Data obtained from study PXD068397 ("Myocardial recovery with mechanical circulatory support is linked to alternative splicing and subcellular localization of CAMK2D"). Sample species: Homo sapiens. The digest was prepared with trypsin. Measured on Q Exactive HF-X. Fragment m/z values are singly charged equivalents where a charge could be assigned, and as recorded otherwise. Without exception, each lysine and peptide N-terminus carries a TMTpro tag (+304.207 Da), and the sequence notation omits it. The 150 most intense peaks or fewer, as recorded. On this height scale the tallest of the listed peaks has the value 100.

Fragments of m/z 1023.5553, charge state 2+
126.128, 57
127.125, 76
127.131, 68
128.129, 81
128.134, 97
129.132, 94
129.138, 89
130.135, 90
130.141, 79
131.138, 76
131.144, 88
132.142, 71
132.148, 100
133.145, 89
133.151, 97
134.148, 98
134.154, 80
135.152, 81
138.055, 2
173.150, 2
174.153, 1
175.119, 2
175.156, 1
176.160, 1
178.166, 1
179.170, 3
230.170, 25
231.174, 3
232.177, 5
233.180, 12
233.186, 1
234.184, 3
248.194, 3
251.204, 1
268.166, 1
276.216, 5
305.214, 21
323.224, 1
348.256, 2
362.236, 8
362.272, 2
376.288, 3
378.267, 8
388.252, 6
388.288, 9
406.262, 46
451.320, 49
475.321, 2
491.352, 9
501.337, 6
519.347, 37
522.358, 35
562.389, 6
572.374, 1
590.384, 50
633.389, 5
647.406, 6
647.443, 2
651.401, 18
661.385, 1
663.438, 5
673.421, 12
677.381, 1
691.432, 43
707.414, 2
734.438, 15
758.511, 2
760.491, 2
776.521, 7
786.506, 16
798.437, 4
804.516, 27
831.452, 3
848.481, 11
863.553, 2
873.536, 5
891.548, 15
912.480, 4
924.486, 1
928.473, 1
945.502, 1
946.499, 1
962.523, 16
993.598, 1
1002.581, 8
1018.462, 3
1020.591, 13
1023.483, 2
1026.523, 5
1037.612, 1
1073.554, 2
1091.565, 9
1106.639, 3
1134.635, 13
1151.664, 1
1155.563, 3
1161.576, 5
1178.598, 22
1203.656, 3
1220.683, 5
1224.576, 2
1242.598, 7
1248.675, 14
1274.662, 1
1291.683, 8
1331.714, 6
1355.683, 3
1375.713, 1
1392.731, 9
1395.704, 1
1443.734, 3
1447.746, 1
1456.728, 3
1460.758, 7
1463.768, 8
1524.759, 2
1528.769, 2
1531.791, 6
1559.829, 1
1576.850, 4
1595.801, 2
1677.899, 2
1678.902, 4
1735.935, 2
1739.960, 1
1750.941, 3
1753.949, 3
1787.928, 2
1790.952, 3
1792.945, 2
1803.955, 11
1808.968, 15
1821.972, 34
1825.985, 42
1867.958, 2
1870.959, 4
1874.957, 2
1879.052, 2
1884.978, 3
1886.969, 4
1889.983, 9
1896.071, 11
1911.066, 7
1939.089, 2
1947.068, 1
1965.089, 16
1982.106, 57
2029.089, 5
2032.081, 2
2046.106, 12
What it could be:
1. TLATLSENNM(ox)EAK	99%
PTMs: oxidation on M10; Elemental formula: C74[13C]14H150N18[15N]4O30S; Monoisotopic mass: 2045.0960 Da; Error: +0.0 ppm; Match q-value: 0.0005
Labelled peaks: reporter 126.128 | reporter 127.125 | reporter 127.131 | reporter 128.129 | reporter 128.134 | reporter 129.132 | reporter 129.138 | reporter 130.135 | reporter 130.141 | reporter 131.138 | reporter 131.144 | reporter 132.142 | reporter 132.148 | reporter 133.145 | reporter 133.151 | reporter 134.148 | reporter 134.154 | reporter 135.152 | whole tag 305.214 | a1 378.267 | b1 406.262 | y1 451.320 | a2 491.352 | b2-H2O 501.337 | b2 519.347 | y2 522.358 | a3 562.389 | b3-H2O 572.374 | b3 590.384 | y3-H2O 633.389 | y3 651.401 | a4 663.438 | b4-H2O 673.421 | b4 691.432 | y4-CH4SO 734.438 | a5 776.521 | b5-H2O 786.506 | y4 798.437 | b5 804.516 | y5-CH4SO 848.481 | a6 863.553 | b6-H2O 873.536 | b6 891.548 | y5 912.480 | y6-CH4SO 962.523 | b7-H2O 1002.581 | b7 1020.591 | y6 1026.523 | y7-CH4SO 1091.565 | a8 1106.639 | b8 1134.635 | y7 1155.563 | y8-CH4SO 1178.598 | a9 1220.683 | y8 1242.598 | b9 1248.675 | y9-CH4SO 1291.683 | b10-CH4SO 1331.714 | y9 1355.683 | y10-CH4SO 1392.731 | b10 1395.704 | y10 1456.728 | b11-CH4SO 1460.758 | y11-CH4SO 1463.768 | b11 1524.759 | b12-CH4SO 1531.791 | y12-CH4SO 1576.850 | b12 1595.801 | precursor 2046.106